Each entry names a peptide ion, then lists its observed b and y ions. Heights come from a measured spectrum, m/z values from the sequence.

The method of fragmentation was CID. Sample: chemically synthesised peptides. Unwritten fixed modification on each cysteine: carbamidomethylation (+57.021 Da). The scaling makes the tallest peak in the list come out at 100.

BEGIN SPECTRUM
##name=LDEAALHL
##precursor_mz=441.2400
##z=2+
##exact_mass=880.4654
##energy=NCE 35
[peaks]
132.102	1 (y1)
229.118	57 (b2)
269.161	15 (y2)
327.184	2 (y6 2+)
358.161	18 (b3)
375.693	17 (b7 2+)
382.245	21 (y3)
384.698	4 (y7 2+)
429.198	15 (b4)
453.282	39 (y4)
500.235	7 (b5)
524.319	40 (y5)
613.319	5 (b6)
653.362	100 (y6)
750.378	9 (b7)
768.389	23 (y7)
END SPECTRUM

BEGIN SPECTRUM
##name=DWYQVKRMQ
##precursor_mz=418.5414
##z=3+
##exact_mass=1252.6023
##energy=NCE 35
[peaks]
302.114	11 (b2)
331.194	1 (y5 2+)
395.224	5 (y6 2+)
476.755	100 (y7 2+)
554.274	3 (b8 2+)
569.795	2 (y8 2+)
END SPECTRUM

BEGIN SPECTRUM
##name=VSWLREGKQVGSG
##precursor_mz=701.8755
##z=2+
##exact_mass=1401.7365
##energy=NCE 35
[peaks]
220.093	2 (y3)
319.161	6 (y4)
373.187	11 (b3)
414.722	3 (b7 2+)
447.220	9 (y5)
459.244	5 (y9 2+)
478.769	8 (b8 2+)
486.271	6 (b4)
515.786	11 (y10 2+)
542.799	33 (b9 2+)
575.315	9 (y6)
592.333	100 (b10 2+)
608.825	70 (y11 2+)
620.844	26 (b11 2+)
632.336	14 (y7)
642.372	73 (b5)
652.341	50 (y12 2+)
664.359	24 (b12 2+)
761.379	11 (y8)
771.415	26 (b6)
828.436	29 (b7)
917.480	23 (y9)
956.531	80 (b8)
1030.564	9 (y10)
1084.590	41 (b9)
1183.658	5 (b10)
1216.643	6 (y11)
END SPECTRUM

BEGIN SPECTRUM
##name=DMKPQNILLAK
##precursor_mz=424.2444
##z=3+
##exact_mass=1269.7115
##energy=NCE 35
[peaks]
147.113	1 (y1)
218.150	2 (y2)
222.663	1 (y4 2+)
247.075	8 (b2)
279.205	1 (y5 2+)
300.644	2 (b5 2+)
331.234	11 (y3)
336.226	1 (y6 2+)
357.666	7 (b6 2+)
375.170	1 (b3)
400.255	11 (y7 2+)
414.208	16 (b7 2+)
444.318	40 (y4)
448.782	4 (y8 2+)
470.750	2 (b8 2+)
512.829	100 (y9 2+)
557.402	5 (y5)
578.350	5 (y10 2+)
600.281	3 (b5)
671.445	4 (y6)
714.324	10 (b6)
827.408	1 (b7)
END SPECTRUM

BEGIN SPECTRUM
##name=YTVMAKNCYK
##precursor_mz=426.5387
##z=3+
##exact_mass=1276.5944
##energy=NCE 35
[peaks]
265.118	19 (b2)
292.628	1 (y4 2+)
347.683	1 (b6 2+)
356.676	1 (y5 2+)
392.195	6 (y6 2+)
404.705	1 (b7 2+)
457.715	18 (y7 2+)
507.249	100 (y8 2+)
557.773	79 (y9 2+)
566.264	1 (b5)
584.250	5 (y4)
712.345	1 (y5)
783.382	4 (y6)
END SPECTRUM

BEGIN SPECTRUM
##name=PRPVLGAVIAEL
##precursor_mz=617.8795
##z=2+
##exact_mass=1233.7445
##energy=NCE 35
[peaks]
254.161	4 (b2)
261.145	4 (y2)
332.182	5 (y3)
346.216	2 (b7 2+)
395.750	17 (b8 2+)
445.266	5 (y4)
450.282	2 (b4)
452.292	30 (b9 2+)
487.811	28 (b10 2+)
544.334	5 (y5)
552.332	100 (b11 2+)
563.366	6 (b5)
569.353	4 (y11 2+)
672.393	1 (y7)
691.425	8 (b7)
785.477	1 (y8)
790.493	30 (b8)
903.577	28 (b9)
974.615	25 (b10)
981.598	5 (y10)
1103.657	3 (b11)
END SPECTRUM

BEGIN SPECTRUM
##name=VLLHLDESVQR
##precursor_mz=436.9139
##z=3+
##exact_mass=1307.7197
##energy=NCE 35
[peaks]
175.119	4 (y1)
201.627	1 (y3 2+)
213.160	12 (b2)
245.143	2 (y4 2+)
288.697	1 (b5 2+)
303.178	11 (y2)
326.244	1 (b3)
346.211	5 (b6 2+)
402.246	11 (y3)
410.732	7 (b7 2+)
423.719	2 (y7 2+)
454.248	4 (b8 2+)
489.278	10 (y4)
492.249	5 (y8 2+)
503.782	2 (b9 2+)
548.791	100 (y9 2+)
567.811	1 (b10 2+)
576.387	1 (b5)
605.333	23 (y10 2+)
618.321	5 (y5)
691.414	1 (b6)
733.348	2 (y6)
820.456	2 (b7)
846.432	3 (y7)
907.488	2 (b8)
END SPECTRUM

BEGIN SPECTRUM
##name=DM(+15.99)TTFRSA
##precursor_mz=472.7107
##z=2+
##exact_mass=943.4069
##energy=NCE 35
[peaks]
177.087	8 (y2)
263.070	45 (b2)
333.188	17 (y3)
341.680	1 (y6 2+)
364.117	20 (b3)
384.671	12 (b6 2+)
415.197	16 (y7 2+)
428.187	41 (b7 2+)
465.165	6 (b4)
480.257	31 (y4)
581.304	37 (y5)
612.233	2 (b5)
682.352	100 (y6)
768.334	20 (b6)
855.367	1 (b7)
END SPECTRUM

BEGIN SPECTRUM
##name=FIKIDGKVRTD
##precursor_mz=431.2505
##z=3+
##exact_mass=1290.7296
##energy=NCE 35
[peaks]
261.160	3 (b2)
338.193	100 (y6 2+)
391.194	4 (y3)
395.706	2 (y7 2+)
401.745	2 (b7 2+)
452.248	4 (y8 2+)
490.262	15 (y4)
516.296	32 (y9 2+)
572.838	9 (y10 2+)
579.853	3 (b10 2+)
617.366	35 (b5)
618.357	12 (y5)
END SPECTRUM

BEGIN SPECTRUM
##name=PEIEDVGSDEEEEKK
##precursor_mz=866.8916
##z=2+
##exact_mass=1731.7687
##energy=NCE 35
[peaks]
340.187	8 (b3)
469.229	12 (b4)
533.293	4 (y4)
575.267	4 (y10 2+)
584.256	33 (b5)
662.336	8 (y5)
683.325	33 (b6)
697.302	8 (y12 2+)
740.346	17 (b7)
753.844	8 (y13 2+)
791.378	29 (y6)
793.839	17 (b14 2+)
818.365	12 (y14 2+)
827.378	12 (b8)
906.405	17 (y7)
942.405	8 (b9)
993.437	21 (y8)
1050.459	100 (y9)
1071.448	4 (b10)
1149.527	62 (y10)
1200.490	8 (b11)
1264.554	8 (y11)
1329.533	8 (b12)
1458.575	12 (b13)
1586.670	8 (b14)
END SPECTRUM

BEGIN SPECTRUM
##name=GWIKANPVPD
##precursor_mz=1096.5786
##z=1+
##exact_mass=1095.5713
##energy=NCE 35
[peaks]
357.192	2 (b3)
427.219	2 (y4)
485.287	2 (b4)
541.262	2 (y5)
556.324	9 (b5)
670.367	37 (b6)
740.394	7 (y7)
767.420	4 (b7)
853.478	5 (y8)
866.488	100 (b8)
963.541	6 (b9)
END SPECTRUM

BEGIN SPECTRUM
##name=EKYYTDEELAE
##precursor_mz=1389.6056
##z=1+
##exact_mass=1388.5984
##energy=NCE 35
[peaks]
584.271	2 (b4)
685.319	5 (b5)
705.294	1 (y6)
800.346	17 (b6)
806.341	2 (y7)
929.389	12 (b7)
969.405	5 (y8)
1058.431	25 (b8)
1132.468	3 (y9)
1171.515	72 (b9)
1242.552	100 (b10)
1260.563	10 (y10)
END SPECTRUM

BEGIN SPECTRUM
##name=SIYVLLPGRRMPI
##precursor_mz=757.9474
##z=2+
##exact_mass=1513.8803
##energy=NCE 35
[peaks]
229.155	7 (y2)
364.187	71 (b3)
365.213	14 (y6 2+)
413.739	14 (y7 2+)
463.255	64 (b4)
470.281	14 (y8 2+)
516.296	21 (y4)
526.823	7 (y9 2+)
576.339	50 (b5)
578.353	100 (b10 2+)
643.874	43 (b11 2+)
657.889	21 (y11 2+)
672.397	14 (y5)
689.423	14 (b6)
692.400	93 (b12 2+)
714.431	29 (y12 2+)
729.419	21 (y6)
826.472	71 (y7)
939.556	21 (y8)
999.599	14 (b9)
1052.640	21 (y9)
END SPECTRUM